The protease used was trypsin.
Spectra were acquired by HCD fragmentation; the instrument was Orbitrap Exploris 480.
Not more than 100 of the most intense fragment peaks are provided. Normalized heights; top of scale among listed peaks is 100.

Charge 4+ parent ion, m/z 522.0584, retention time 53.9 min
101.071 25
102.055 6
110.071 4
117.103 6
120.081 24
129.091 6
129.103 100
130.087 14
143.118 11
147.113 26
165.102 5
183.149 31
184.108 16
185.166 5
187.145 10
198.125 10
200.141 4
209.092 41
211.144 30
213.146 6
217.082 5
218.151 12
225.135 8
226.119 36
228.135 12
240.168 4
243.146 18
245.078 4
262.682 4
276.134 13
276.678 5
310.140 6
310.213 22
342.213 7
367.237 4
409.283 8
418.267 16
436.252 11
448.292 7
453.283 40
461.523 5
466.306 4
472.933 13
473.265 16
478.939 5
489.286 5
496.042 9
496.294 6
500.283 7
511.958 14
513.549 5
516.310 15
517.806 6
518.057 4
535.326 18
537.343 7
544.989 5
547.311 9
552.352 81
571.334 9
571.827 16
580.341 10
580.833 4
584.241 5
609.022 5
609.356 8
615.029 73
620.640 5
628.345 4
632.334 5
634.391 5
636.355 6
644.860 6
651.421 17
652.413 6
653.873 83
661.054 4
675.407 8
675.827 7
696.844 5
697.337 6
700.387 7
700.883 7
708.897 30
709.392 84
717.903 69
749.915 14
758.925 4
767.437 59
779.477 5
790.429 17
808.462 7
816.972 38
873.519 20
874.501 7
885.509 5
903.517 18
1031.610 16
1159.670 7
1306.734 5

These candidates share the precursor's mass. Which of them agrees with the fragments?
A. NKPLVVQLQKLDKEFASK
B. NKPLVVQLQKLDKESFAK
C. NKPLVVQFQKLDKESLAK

Answer: C

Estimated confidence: high, 99%
Identified fragments:
101.071  immonium Q
102.055  immonium E
120.081  immonium F
129.103  y1-H2O
130.087  y1-NH3
147.113  y1
183.149  internal PL-CO
200.141  y2-H2O
211.144  internal PL
217.082  internal ES
218.151  y2
225.135  b2-H2O
226.119  b2-NH3
228.135  internal VQ
243.146  b2
276.134  internal QF
276.678  b5²⁺
310.213  internal PLV
409.283  internal PLVV
418.267  y4
436.252  y11³⁺
453.283  b4
461.523  y16⁴⁺
478.939  y12³⁺
511.958  y13³⁺
516.310  y9²⁺
517.806  precursor-NH3⁴⁺
518.057  precursor-NH3⁴⁺ iso1
535.326  b5-NH3
537.343  internal PLVVQ
544.989  y14³⁺
547.311  y5
552.352  b5
571.334  y10-H2O²⁺
571.827  y10-NH3²⁺
580.341  y10²⁺
615.029  y16³⁺
634.391  b6-NH3
651.421  b6
653.873  y11²⁺
675.407  y6
708.897  y12-H2O²⁺
709.392  y12-NH3²⁺
717.903  y12²⁺
758.925  y13-NH3²⁺
767.437  y13²⁺
779.477  b7
790.429  y7
808.462  y14-NH3²⁺
816.972  y14²⁺
873.519  y15²⁺
885.509  y8-H2O
903.517  y8
1031.610  y9
1159.670  y10
1306.734  y11